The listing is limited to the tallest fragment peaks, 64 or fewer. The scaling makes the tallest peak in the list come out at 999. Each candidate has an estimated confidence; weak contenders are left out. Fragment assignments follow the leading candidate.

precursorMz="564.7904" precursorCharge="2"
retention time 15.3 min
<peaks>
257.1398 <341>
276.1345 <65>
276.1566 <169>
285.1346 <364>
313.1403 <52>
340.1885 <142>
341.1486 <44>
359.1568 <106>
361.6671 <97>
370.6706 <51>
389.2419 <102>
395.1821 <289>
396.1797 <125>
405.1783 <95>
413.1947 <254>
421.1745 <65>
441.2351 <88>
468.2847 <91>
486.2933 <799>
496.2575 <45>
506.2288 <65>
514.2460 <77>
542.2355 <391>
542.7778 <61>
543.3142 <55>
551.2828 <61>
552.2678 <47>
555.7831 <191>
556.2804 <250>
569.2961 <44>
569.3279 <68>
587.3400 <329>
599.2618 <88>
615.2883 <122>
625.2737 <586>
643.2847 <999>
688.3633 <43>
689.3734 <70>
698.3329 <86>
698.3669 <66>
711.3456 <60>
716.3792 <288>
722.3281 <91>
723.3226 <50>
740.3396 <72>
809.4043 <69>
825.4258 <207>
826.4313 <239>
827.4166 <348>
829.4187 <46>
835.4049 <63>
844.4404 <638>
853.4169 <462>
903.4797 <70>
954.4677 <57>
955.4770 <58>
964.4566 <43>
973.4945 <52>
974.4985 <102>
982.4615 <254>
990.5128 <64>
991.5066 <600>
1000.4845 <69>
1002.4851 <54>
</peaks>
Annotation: 276.1566 [y2+]; 389.2419 [y3+]; 486.2933 [y4+]; 587.3400 [y5+]; 716.3792 [y6+]; 844.4404 [y7+]; 991.5066 [y8+]; 496.2575 [y8++]; 285.1346 [b2+]; 413.1947 [b3+]; 542.2355 [b4+]; 643.2847 [b5+]; 740.3396 [b6+]; 370.6706 [b6++]; 853.4169 [b7+]; 982.4615 [b8+]; 468.2847 [y4-H2O+]; 569.3279 [y5-H2O+]; 698.3669 [y6-H2O+]; 826.4313 [y7-H2O+]; 827.4166 [y7-NH3+]; 973.4945 [y8-H2O+]; 974.4985 [y8-NH3+]; 395.1821 [b3-H2O+]; 625.2737 [b5-H2O+]; 313.1403 [b5-H2O++]; 722.3281 [b6-H2O+]; 361.6671 [b6-H2O++]; 835.4049 [b7-H2O+]; 964.4566 [b8-H2O+]; 257.1398 [a2+]; 615.2883 [a5+]; 825.4258 [a7+]; 954.4677 [a8+]; 555.7831 [p-H2O++]; 556.2804 [p-NH3++]; 276.1345 [internal-FQ]; 340.1885 [internal-PLE]; 359.1568 [internal-QET]; 405.1783 [internal-FQE]; 441.2351 [internal-ETPL]; 955.4770 [a8+ iso1]
ID: HFQETPLEK - very strong, 99%
PTMs: none | Calculated mass: 1127.5611 Da | Precursor error: +4.5 ppm | Share of listed intensity explained: 87% | Backbone bonds with an ion: 8 of 8 | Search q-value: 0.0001 | Neutral mass: 1127.566 Da

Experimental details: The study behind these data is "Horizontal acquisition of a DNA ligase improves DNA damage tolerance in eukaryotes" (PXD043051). Taxonomy: Adineta vaga. Experimental condition: material: whole animal soluble protein extract. Digestion protease: trypsin. The mass spectrometer used for acquisition was timsTOF Pro.